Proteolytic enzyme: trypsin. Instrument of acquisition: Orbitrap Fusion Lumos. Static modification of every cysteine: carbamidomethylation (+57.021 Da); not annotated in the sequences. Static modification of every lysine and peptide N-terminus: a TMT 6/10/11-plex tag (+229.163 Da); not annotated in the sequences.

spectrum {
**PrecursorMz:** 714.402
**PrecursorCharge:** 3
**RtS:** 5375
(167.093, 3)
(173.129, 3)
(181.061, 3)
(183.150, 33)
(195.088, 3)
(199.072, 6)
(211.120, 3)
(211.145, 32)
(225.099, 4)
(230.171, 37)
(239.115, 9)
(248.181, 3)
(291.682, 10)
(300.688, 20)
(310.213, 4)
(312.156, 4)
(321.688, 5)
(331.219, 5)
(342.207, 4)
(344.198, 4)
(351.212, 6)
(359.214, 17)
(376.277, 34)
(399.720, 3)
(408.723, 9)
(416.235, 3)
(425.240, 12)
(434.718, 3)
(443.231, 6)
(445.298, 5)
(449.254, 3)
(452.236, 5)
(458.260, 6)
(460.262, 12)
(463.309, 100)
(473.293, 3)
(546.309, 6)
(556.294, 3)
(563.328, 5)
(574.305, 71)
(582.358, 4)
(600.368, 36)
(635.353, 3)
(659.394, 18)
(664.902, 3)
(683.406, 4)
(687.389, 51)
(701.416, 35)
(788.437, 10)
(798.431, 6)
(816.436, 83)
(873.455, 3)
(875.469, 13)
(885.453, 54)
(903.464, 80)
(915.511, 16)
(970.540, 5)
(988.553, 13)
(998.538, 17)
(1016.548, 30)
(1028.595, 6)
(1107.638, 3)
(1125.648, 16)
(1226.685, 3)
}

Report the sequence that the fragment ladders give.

The precursor at m/z 714.402, charge 3+, has a neutral mass of 2140.184 Da.

y ladder, starting at 19.018 for water plus a proton, read from the C-terminus:
y1 376.277: +357.259 = K(+229.16)
y2 463.309: +87.032 = S
y3 600.368: +137.059 = H
y4 701.416: +101.048 = T
y6 915.511: +214.095 = maybe D + V; order not shown
y7 1028.595: +113.084 = L/I
y8 1125.648: +97.053 = P
Beyond the last y ion, up to the whole peptide (MH+): 1015.54 = a stretch that the mass alone does not identify

b ladder (N-terminus first), start = proton (1.007):
b1 359.214: +358.207 = E with the terminal +229.16
b2 460.262: +101.048 = T
b3 574.305: +114.043 = N
b4 687.389: +113.084 = L/I
b5 816.436: +129.047 = E
b6 903.464: +87.028 = S
b7 1016.548: +113.084 = L/I
b9 1226.685: +210.137 = maybe L/I + P; order not shown

Sequence with mass gaps: ETNLESLPL<214.095>THSK. Leu and Ile weigh the same, so both are written L.

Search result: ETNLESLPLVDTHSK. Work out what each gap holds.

VD accounts for the 214.095 gap (calc. 214.095).
Whole peptide: calculated 2140.178 Da, measured 2140.184.

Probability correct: 0.99
Marked peaks: y1 at 376.277, y2 at 463.309, y3 at 600.368, y3^2+ at 300.688, y4 at 701.416, y4^2+ at 351.212, y5^2+ at 408.723, y6 at 915.511, y6^2+ at 458.260, y7 at 1028.595, y8 at 1125.648, y8^2+ at 563.328, b1 at 359.214, b2 at 460.262, b3 at 574.305, b4 at 687.389, b5 at 816.436, b6 at 903.464, b7 at 1016.548, b9 at 1226.685, y2-H2O at 445.298, y3-H2O at 582.358, y3-H2O^2+ at 291.682, y4-H2O at 683.406, y4-H2O^2+ at 342.207, y5-H2O^2+ at 399.720, y6-H2O^2+ at 449.254, y8-H2O at 1107.638, b3-H2O at 556.294, b6-H2O at 885.453, b7-H2O at 998.538, a1 at 331.219, a3 at 546.309, a4 at 659.394, a5 at 788.437, a6 at 875.469, a7 at 988.553, int LP-CO at 183.150, int TH-CO at 211.120, int LP at 211.145, int HS at 225.099, int TH at 239.115, int PLV at 310.213, int PLVD at 425.240, tag ion at 230.171